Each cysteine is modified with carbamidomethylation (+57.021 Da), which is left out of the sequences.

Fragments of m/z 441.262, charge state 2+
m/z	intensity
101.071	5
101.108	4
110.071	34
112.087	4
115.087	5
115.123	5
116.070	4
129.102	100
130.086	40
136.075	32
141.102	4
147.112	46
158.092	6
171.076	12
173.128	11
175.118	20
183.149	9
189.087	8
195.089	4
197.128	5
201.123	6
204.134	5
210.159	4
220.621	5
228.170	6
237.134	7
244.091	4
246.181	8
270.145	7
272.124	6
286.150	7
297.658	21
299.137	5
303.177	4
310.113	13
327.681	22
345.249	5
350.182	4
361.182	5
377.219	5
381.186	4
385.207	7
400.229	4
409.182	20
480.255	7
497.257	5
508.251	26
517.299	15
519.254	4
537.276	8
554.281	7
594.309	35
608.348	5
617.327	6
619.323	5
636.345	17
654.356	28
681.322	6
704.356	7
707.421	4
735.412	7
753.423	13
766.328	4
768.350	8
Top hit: KVHGDVVK [0.99]
Molecular formula: C39H68N12O11
Backbone bonds with an ion: 6 of 7
Taxon: Homo sapiens
Measured neutral mass: 880.509 Da
Residues whose order the peaks leave open: G4-D5
Ion assignments:
y(1)-H2O+: 129.10
y(1)+: 147.11
y(1)-NH3+: 130.09
imm. H: 110.07
y(6)+: 654.36
y(6)++: 327.68
int. VHGD: 409.18
b(6)+: 636.35
y(5)+: 517.30
int. HGD: 310.11
y(7)+: 753.42
y(2)+: 246.18
b(5)+: 537.28
b(7)+: 735.41
int. GDV: 272.12
b(2)+: 228.17
a(6)+: 608.35
y(3)+: 345.25
b(6)-NH3+: 619.32
y(7)++: 377.22
a(7)+: 707.42
b(2)-H2O+: 210.16
a(1)+: 101.11

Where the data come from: Sample: Homo sapiens. The sample: run type: fraction series; strain: MHCC97H; material: cells; health: hepatocellular carcinoma; method: Q Exactive, data-dependent LC-MS/MS. Ion dissociation was performed by HCD.